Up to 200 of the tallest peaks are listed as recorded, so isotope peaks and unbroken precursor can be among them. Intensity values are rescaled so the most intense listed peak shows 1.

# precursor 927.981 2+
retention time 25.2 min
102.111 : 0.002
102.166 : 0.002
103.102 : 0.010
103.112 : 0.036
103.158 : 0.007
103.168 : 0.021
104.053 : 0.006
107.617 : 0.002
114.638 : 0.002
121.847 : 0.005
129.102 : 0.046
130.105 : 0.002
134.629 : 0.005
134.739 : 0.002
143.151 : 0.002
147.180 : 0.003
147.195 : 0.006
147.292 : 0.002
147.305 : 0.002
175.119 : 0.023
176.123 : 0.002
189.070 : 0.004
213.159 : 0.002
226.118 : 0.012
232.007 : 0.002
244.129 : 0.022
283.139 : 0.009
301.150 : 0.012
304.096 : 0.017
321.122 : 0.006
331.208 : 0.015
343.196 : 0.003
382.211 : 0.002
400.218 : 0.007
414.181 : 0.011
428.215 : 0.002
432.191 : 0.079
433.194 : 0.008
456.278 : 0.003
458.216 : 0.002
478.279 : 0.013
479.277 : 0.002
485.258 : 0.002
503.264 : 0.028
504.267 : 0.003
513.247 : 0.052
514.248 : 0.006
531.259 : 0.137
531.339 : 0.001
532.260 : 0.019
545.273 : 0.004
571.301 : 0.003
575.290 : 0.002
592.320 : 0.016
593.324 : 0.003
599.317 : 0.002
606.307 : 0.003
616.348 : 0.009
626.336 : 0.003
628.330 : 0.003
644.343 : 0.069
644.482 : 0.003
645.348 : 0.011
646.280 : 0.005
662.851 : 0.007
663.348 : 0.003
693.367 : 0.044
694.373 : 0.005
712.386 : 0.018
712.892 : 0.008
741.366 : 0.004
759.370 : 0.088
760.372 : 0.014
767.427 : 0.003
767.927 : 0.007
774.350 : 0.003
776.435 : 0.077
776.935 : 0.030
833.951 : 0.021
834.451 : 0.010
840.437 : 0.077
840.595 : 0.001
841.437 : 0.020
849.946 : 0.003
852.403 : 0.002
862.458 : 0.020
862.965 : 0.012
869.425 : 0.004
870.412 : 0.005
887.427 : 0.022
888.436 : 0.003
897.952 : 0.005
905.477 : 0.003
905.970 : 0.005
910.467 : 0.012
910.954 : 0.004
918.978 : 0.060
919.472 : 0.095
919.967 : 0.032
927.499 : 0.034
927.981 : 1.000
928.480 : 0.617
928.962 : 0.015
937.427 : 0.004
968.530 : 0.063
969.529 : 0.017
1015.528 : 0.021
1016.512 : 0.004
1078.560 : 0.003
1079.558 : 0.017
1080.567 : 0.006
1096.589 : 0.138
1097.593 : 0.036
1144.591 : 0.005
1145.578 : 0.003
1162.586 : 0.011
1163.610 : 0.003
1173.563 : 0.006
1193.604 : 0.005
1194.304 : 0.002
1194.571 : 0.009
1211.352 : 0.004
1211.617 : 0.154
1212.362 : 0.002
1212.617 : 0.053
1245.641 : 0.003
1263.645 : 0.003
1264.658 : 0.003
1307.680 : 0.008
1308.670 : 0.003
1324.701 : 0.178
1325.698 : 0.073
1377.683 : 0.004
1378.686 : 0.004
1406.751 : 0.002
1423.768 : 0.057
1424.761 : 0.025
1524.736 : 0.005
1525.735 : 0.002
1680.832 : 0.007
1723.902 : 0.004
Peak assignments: y1 175.119 | y3 331.208 | y4 478.279 | y5 592.320 | y6 693.367 | y7 840.437 | y8 968.530 | y9 1096.589 | y10 1211.617 | y10 2+ 606.307 | y11 1324.701 | y11 2+ 662.851 | y12 1423.768 | y12 2+ 712.386 | y13 2+ 776.435 | y14 2+ 833.951 | y15 1723.902 | y15 2+ 862.458 | b2 189.070 | b3 304.096 | b4 432.191 | b5 531.259 | b6 644.343 | b7 759.370 | b8 887.427 | b9 1015.528 | b10 1162.586 | b11 1263.645 | b12 1377.683 | b13 1524.736 | b15 1680.832 | y5-NH3 575.290 | y9-NH3 1079.558 | y10-H2O 1193.604 | y11-NH3 1307.680 | y12-NH3 1406.751 | y13-H2O 2+ 767.427 | y13-NH3 2+ 767.927 | b4-H2O 414.181 | b5-H2O 513.247 | b6-H2O 626.336 | b7-H2O 741.366 | b8-H2O 869.425 | b10-H2O 1144.591 | b11-H2O 1245.641 | a5 503.264 | a6 616.348 | prec-H2O 2+ 918.978 | prec-NH3 2+ 919.472 | prec 2+ 927.981 | int VI 213.159 | int DK 244.129 | int GDK 301.150 | int DKV 343.196 | int GDKV 400.218 | int DKVI 456.278 | immonium M 104.053 | y1 M+1 176.123 | b4 M+1 433.194 | a5 M+1 504.267 | b5-H2O M+1 514.248 | b5 M+1 532.260 | y5 M+1 593.324 | b6 M+1 645.348 | y11 2+ M+1 663.348 | y6 M+1 694.373 | y12 2+ M+1 712.892 | b7 M+1 760.372 | y13 2+ M+1 776.935 | y14 2+ M+1 834.451 | y7 M+1 841.437 | y15 2+ M+1 862.965 | b8 M+1 888.436 | prec-NH3 2+ M+1 919.967 | prec 2+ M+1 928.480 | y8 M+1 969.529 | y9-NH3 M+1 1080.567 | y9 M+1 1097.593 | y10 M+1 1212.617 | b11 M+1 1264.658 | y11 M+1 1325.698 | b12 M+1 1378.686 | y12 M+1 1424.761 | b13 M+1 1525.735
Matches:
1) MGDKVIDQKFTNFGVR - 0.99
Chemical formula: C82H131N23O24S
Monoisotopic mass: 1853.9458 Da
Explained intensity: 91%
Cleavages seen: 14 of 15
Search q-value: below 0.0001
Protein: Glycoside hydrolase family 2 sugar binding (Amuc_0290, B2UMS6)
Species: Akkermansia muciniphila
Measured neutral mass: 1853.947 Da
Residues whose order the peaks leave open: G14-V15

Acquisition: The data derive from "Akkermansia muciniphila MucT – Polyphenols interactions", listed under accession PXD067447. In terms of species, the sample is from Akkermansia muciniphila ATCC BAA-835. Protein digestion was performed with trypsin. The instrument in this experiment was Orbitrap Exploris 480; ions were fragmented by HCD.